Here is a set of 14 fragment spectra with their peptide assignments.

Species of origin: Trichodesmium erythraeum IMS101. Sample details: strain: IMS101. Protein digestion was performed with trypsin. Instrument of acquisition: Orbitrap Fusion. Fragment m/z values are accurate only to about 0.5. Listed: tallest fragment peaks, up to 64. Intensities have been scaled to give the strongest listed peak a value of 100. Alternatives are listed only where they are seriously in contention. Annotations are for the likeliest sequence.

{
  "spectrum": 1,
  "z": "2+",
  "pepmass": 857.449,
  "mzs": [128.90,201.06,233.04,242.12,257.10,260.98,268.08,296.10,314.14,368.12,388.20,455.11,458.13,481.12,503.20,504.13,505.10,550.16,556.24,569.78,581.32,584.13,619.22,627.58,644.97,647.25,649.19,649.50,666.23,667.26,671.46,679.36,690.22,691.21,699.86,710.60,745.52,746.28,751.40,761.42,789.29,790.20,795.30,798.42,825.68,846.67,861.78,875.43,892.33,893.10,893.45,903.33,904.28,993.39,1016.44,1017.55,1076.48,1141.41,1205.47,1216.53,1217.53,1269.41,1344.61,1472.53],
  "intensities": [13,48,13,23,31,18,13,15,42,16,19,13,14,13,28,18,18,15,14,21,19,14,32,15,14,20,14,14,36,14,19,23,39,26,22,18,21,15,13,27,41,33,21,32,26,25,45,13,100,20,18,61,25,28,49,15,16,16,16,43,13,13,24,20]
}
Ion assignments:
ion	m/z
y5	504.13
y6	619.22
y7	690.22
y8	789.29
y9	903.33
y10	1016.44
y12	1216.53
y13	1344.61
y14	1472.53
b2	242.12
b4-NH3	481.12
y9 isotope	904.28
y10 isotope	1017.55
y12 isotope	1217.53
Assignment: IQQQSLLNVADNSGAR
How sure: 0.99
Share of listed intensity explained: 27% | Bonds covered: 9 of 15

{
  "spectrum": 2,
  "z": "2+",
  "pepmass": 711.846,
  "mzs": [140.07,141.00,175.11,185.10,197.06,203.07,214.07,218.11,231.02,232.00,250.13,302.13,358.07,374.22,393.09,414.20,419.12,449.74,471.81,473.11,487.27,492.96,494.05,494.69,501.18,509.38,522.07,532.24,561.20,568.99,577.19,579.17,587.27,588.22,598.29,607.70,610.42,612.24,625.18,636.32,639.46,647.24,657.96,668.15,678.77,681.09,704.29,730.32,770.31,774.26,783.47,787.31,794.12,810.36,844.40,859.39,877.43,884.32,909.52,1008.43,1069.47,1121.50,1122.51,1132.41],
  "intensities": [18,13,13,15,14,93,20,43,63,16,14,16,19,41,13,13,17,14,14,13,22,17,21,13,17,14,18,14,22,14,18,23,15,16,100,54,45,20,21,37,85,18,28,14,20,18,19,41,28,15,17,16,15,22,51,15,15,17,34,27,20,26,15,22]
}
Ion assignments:
ion	m/z
y2	218.11
y4	374.22
y5	487.27
y7	730.32
y8	844.40
y10	1121.50
b2	231.02
b3	302.13
b5	579.17
b5-H2O	561.20
a2	203.07
y10 isotope	1122.51
Assignment: TEANYNNEIGVAK
How sure: 0.99
Share of listed intensity explained: 28% | Bonds covered: 7 of 12

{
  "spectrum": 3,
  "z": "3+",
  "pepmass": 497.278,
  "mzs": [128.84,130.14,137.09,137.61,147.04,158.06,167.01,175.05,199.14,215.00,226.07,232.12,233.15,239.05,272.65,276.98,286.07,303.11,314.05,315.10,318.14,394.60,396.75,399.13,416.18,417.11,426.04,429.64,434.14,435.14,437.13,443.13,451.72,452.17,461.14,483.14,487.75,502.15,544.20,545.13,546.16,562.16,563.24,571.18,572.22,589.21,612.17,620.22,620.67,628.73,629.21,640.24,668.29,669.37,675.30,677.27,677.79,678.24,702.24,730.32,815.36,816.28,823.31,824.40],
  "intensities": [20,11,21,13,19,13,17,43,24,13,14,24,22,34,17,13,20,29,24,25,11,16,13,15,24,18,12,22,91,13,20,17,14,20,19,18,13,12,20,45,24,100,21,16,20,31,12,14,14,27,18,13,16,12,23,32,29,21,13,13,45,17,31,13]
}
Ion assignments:
ion	m/z
y1	175.05
y2	232.12
y3	303.11
y4	434.14
y5	562.16
y6	675.30
b4	452.17
b6	668.29
b7	815.36
y1-NH3	158.06
y3-NH3	286.07
y5-H2O	544.20
a2	199.14
y4 isotope	435.14
y5 isotope	563.24
b7 isotope	816.28
Assignment: LLKPSEFLQMAGR
How sure: 0.99
Share of listed intensity explained: 36% | Bonds covered: 8 of 12

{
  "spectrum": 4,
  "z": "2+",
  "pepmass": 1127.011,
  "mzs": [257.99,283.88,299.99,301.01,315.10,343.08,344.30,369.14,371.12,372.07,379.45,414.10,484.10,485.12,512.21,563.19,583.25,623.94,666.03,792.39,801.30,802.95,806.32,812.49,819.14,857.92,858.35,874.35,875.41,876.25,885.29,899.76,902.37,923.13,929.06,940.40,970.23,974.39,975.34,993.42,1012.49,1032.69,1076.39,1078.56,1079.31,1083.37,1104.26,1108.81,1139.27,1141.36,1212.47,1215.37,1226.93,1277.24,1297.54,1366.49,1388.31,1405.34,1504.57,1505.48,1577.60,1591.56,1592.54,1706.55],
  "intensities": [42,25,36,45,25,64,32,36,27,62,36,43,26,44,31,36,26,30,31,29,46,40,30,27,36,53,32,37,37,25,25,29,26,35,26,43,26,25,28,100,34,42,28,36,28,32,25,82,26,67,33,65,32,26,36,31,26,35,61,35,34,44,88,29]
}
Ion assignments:
ion	m/z
y5	583.25
y7	801.30
y9	975.34
y10	1076.39
y13	1405.34
y16^2+	885.29
b3	343.08
b4	414.10
b5	485.12
a3	315.10
Assignment: LNDAALSYEAETSSAM[Oxidation]GFGFR
How sure: 0.90
Share of listed intensity explained: 15% | Bonds covered: 8 of 20

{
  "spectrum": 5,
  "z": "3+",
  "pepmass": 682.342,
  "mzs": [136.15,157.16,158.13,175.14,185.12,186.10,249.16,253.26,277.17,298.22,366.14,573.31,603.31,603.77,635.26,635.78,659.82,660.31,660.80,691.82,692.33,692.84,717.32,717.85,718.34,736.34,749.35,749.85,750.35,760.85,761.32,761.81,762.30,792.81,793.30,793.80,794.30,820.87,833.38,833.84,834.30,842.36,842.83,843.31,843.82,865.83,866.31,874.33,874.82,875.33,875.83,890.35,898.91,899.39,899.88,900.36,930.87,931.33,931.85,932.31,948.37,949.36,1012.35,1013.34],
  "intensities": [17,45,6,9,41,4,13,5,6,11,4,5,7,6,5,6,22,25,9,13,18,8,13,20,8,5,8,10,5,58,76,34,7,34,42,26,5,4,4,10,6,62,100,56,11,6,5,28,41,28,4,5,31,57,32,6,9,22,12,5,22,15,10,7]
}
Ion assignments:
ion	m/z
y1	175.14
y9	1012.35
y12^2+	692.33
y13^2+	749.85
y14^2+	793.30
y15^2+	874.82
y16^2+	931.33
b2	185.12
b3	298.22
a2	157.16
immonium Y	136.15
y9 isotope	1013.34
Assignment: ALLYSDITRPGGNM[Oxidation]YTTR
How sure: 0.85
Share of listed intensity explained: 22% | Bonds covered: 7 of 17

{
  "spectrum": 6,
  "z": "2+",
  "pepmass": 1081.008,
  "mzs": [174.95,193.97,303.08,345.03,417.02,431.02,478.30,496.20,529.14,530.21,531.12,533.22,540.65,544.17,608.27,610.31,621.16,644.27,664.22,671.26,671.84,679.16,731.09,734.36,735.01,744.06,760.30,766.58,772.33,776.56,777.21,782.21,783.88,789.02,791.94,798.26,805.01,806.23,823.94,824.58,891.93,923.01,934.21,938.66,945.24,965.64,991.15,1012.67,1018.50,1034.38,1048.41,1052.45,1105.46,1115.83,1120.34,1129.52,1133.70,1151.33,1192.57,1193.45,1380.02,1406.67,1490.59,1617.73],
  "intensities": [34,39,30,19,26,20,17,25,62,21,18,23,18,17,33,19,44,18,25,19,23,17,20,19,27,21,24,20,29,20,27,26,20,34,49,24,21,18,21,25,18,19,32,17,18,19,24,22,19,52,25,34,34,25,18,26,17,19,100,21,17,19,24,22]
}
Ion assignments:
ion	m/z
y1	174.95
y3	417.02
y5	644.27
y7	772.33
y9	1034.38
y11	1192.57
y13	1406.67
y14^2+	777.21
b6	608.27
y11 isotope	1193.45
Assignment: FAM[Oxidation]NGAM[Oxidation]TIGTFDGANIEIR
How sure: 0.90
Share of listed intensity explained: 22% | Bonds covered: 8 of 19

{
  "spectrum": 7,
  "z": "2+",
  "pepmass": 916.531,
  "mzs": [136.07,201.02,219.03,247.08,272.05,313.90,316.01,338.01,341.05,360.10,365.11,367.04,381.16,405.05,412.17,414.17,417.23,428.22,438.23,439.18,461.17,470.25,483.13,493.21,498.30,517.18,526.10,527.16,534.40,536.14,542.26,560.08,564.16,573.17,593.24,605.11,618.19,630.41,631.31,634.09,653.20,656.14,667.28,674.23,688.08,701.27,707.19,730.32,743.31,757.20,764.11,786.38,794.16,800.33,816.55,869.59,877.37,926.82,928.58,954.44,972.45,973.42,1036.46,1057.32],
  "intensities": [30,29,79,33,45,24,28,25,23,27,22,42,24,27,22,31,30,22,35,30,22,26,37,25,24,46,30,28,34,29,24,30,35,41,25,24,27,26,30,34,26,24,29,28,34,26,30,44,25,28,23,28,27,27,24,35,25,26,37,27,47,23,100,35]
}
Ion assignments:
ion	m/z
y5	517.18
y6	630.41
y7	701.27
y8	800.33
y10	972.45
b2	247.08
b3	360.10
b4	417.23
y4-H2O	428.22
y10-H2O	954.44
a2	219.03
y10 isotope	973.42
Assignment: VFLGTGTAIATVAIAELGK
How sure: 0.90
Share of listed intensity explained: 21% | Bonds covered: 8 of 18

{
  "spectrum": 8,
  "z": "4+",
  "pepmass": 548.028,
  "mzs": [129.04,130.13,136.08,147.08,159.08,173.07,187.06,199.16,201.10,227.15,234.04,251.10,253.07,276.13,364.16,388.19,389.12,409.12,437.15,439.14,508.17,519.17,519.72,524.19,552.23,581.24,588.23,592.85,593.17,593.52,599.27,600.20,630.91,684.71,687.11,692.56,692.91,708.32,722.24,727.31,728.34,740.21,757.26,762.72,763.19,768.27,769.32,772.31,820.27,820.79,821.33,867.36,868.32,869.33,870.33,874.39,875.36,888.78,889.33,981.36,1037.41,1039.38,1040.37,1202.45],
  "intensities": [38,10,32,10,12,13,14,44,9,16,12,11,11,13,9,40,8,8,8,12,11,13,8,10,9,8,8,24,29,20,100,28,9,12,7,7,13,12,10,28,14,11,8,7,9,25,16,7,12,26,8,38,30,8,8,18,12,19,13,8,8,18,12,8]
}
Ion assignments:
ion	m/z
y1	147.08
y2	234.04
y4	388.19
y6	599.27
y7	727.31
y7^2+	364.16
y8	874.39
y12^2+	684.71
y14^2+	763.19
y15^2+	820.79
y16^2+	888.78
y16^3+	593.17
y17^3+	630.91
y19^3+	692.91
b2	201.10
b7	722.24
y1-H2O	129.04
y6-H2O	581.24
a2	173.07
b10^2+ or y9^2+	519.17
immonium Y	136.08
y4 isotope	389.12
y6 isotope	600.20
y7 isotope	728.34
y8 isotope	875.36
Assignment: LSVLHDGVDTDYFKPNPGSK
How sure: 0.99
Share of listed intensity explained: 50% | Bonds covered: 14 of 19

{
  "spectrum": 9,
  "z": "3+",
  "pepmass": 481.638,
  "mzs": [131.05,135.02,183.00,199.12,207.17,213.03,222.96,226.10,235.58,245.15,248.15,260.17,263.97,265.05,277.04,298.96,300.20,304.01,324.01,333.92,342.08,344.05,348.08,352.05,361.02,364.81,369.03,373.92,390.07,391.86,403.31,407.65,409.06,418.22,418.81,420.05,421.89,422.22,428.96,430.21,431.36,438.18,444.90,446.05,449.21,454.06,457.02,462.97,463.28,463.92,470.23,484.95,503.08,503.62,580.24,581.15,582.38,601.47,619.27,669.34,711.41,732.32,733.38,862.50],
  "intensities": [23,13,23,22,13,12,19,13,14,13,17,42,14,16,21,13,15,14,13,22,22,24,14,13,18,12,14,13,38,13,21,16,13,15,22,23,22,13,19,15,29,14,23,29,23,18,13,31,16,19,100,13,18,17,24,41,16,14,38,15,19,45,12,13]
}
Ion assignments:
ion	m/z
y2	260.17
y4	470.23
y6	711.41
b5	619.27
b6	732.32
b2-NH3	213.03
b6 isotope	733.38
Assignment: KTLFELLQPILK
How sure: 0.90
Share of listed intensity explained: 20% | Bonds covered: 4 of 11

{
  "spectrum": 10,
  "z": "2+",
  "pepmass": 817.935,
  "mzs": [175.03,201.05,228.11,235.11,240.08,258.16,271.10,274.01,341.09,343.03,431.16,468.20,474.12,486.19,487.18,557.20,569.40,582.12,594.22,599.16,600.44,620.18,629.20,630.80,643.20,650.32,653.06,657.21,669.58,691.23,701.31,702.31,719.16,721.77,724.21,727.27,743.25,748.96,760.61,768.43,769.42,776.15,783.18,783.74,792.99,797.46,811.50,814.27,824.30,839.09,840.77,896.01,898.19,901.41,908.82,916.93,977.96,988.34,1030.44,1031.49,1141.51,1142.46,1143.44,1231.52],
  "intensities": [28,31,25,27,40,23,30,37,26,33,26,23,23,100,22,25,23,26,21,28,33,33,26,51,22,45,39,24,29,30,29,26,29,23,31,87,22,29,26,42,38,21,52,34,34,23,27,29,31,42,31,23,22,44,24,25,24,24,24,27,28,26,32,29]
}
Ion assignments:
ion	m/z
y4	486.19
y6	701.31
y7	814.27
y8	901.41
y9	1030.44
y10	1143.44
b2	201.05
b3	258.16
y4-H2O	468.20
y7-NH3	797.46
b3-H2O	240.08
b5-H2O	474.12
y4 isotope	487.18
Assignment: ISGFSLESLSQPLEK
How sure: 0.99
Share of listed intensity explained: 22% | Bonds covered: 8 of 14

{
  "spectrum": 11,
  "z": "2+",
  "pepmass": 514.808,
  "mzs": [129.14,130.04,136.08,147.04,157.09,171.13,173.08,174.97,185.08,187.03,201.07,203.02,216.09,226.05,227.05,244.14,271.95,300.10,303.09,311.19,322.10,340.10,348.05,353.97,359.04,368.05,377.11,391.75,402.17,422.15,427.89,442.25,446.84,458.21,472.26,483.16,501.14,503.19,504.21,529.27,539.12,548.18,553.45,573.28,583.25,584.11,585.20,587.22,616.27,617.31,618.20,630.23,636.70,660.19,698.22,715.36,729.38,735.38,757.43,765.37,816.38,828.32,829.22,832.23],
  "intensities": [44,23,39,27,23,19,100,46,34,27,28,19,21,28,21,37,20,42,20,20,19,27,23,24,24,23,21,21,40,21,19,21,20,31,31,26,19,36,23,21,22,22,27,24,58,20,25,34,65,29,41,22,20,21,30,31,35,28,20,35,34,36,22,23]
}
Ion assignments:
ion	m/z
y1	147.04
y2	303.09
y3	402.17
y4	501.14
y5	616.27
y6	729.38
b2	187.03
b3	300.10
a3	271.95
y5 isotope	617.31
Assignment: EGLIDVVRK
How sure: 0.90
Runners-up: ADILITAVGR 0.05
Share of listed intensity explained: 17% | Bonds covered: 7 of 8

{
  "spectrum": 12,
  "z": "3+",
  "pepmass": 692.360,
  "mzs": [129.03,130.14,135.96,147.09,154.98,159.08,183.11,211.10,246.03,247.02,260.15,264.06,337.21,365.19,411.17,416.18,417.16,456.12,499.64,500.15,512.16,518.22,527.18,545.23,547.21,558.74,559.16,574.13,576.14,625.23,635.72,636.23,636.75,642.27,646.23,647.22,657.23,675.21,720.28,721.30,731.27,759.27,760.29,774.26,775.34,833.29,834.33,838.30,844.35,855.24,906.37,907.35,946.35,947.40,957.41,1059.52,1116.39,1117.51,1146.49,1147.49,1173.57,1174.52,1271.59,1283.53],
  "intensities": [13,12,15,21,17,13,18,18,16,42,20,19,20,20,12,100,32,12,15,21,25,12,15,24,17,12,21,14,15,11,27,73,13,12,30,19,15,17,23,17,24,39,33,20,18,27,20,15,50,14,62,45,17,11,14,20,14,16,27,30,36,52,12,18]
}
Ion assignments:
ion	m/z
y1	147.09
y2	260.15
y4	518.22
y6	720.28
y7	833.29
y8	946.35
y9	1059.52
y10	1146.49
y11	1283.53
y11^2+	642.27
b16^2+	844.35
y1-H2O	129.03
b6-H2O	576.14
b7-H2O	675.21
b8-H2O	774.26
b10-H2O^2+	499.64
a2	264.06
immonium Y	135.96
y8 isotope	947.40
Assignment: QYASGSVVHSLILSDEELK
How sure: 0.99
Share of listed intensity explained: 25% | Bonds covered: 10 of 18

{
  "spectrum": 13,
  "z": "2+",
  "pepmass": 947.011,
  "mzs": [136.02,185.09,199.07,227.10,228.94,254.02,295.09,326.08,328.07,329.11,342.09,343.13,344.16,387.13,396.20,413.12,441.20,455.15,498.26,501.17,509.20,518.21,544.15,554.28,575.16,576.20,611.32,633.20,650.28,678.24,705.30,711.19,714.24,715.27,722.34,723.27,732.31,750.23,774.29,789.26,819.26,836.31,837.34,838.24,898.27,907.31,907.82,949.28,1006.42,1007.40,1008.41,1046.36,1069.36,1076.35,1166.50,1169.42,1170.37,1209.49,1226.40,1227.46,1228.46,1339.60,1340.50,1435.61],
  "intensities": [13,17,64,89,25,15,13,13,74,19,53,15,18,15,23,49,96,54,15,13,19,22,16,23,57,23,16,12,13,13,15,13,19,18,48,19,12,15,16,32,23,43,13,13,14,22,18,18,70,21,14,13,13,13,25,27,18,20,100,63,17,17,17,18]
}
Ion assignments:
ion	m/z
y4	518.21
y5	575.16
y6	722.34
y7	836.31
y8	949.28
y9	1006.42
y10	1169.42
y11	1226.40
y12	1339.60
b2	227.10
b3	326.08
b4	441.20
b5	554.28
y3-NH3	387.13
y4-NH3	501.17
y6-NH3	705.30
y7-NH3	819.26
y11-NH3	1209.49
y13-NH3	1435.61
a2	199.07
a4	413.12
immonium Y	136.02
y5 isotope	576.20
y6 isotope	723.27
y7 isotope	837.34
y9 isotope	1007.40
y10 isotope	1170.37
y11 isotope	1227.46
y12 isotope	1340.50
Assignment: ILVDLIGYGLNFGNQEK
How sure: 0.99
Share of listed intensity explained: 59% | Bonds covered: 12 of 16

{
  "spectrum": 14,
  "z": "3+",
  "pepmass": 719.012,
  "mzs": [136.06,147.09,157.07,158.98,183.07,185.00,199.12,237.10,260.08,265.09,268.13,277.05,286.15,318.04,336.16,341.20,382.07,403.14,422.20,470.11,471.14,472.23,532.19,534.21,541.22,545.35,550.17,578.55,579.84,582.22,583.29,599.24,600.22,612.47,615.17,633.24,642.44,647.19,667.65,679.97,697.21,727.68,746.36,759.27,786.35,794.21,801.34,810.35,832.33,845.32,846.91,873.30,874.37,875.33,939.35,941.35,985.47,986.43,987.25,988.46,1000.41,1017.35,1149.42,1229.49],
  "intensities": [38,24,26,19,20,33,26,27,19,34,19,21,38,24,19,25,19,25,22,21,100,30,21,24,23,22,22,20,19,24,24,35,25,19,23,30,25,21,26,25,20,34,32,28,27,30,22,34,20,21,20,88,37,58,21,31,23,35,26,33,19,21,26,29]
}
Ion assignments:
ion	m/z
y1	147.09
y4	422.20
y5	550.17
y6	697.21
y7	810.35
y8	939.35
y11^2+	599.24
y12^2+	647.19
y5-H2O	532.19
b8-NH3	845.32
immonium Y	136.06
Assignment: SGQSPIYEPGLSELM[Oxidation]QSSTK
How sure: 0.90
Share of listed intensity explained: 16% | Bonds covered: 8 of 19